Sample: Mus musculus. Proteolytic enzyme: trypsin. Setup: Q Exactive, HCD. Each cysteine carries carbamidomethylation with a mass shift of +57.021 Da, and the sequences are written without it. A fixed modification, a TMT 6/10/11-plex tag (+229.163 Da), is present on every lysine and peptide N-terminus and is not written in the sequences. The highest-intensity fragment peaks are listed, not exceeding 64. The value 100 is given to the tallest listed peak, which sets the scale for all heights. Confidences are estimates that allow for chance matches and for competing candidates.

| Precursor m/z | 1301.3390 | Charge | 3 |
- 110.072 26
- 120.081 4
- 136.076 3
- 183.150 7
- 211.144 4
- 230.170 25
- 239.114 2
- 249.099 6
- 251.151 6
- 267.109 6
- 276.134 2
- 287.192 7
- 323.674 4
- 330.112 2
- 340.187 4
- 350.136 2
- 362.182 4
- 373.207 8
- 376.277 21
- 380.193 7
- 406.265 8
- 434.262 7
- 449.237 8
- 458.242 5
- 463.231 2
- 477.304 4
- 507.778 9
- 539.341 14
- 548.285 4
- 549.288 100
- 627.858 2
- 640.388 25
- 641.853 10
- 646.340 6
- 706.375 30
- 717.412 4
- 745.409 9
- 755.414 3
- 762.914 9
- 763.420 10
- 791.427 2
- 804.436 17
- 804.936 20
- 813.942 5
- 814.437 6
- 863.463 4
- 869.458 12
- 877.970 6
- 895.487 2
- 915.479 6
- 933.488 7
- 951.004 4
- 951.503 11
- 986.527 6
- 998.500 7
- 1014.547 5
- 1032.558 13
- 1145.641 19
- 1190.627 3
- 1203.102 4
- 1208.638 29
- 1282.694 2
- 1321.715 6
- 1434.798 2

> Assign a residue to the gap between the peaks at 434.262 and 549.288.
A residue mass of 115.027, that of aspartate (D), matches the observed gap of 115.026.

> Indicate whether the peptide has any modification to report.
Yes, record oxidation on M17.

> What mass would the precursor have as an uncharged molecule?
In daltons, 3900.995, from (m/z − 1.00728) × 3.

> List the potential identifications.
- GFDPVSTVLHELTFQAM[Oxidation]AYDLLPIENDTYK	secure

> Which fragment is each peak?
110.072 → immonium H
120.081 → immonium F
136.076 → immonium Y
183.150 → internal-LP-CO
211.144 → internal-LP
230.170 → intact tag
239.114 → internal-HE-CO
249.099 → internal-HE-H2O
251.151 → internal-LH
267.109 → internal-HE
276.134 → internal-FQ
287.192 → b1
340.187 → internal-PIE
350.136 → internal-AYD
362.182 → internal-LHE-H2O
376.277 → y1
380.193 → internal-LHE
406.265 → a2
434.262 → b2
539.341 → y2
549.288 → b3
640.388 → y3
641.853 → b10^2
646.340 → b4
706.375 → b11^2
717.412 → a5
745.409 → b5
755.414 → y4
762.914 → b12^2
763.420 → b12^2 iso1
804.436 → b13-H2O^2
804.936 → b13-H2O^2 iso1
814.437 → b6-H2O
869.458 → y5
877.970 → b14-H2O^2
915.479 → b7-H2O
933.488 → b7
951.004 → b15^2
986.527 → b16^2
998.500 → y6
1014.547 → b8-H2O
1032.558 → b8
1145.641 → b9
1190.627 → y8-H2O
1208.638 → y8
1282.694 → b10
1321.715 → y9
1434.798 → y10

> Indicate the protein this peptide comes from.
Syntaxin-binding protein 3 (Stxbp3, Q60770), residues 241 to 270.

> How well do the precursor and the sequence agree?
We calculate m/z 1301.3373, so the error is +1.3 ppm.

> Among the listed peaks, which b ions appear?
b1, b2, b3, b4, b5, b7, b8, b9, b10, b11, b12, b15 and b16.

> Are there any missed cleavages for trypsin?
No missed cleavages.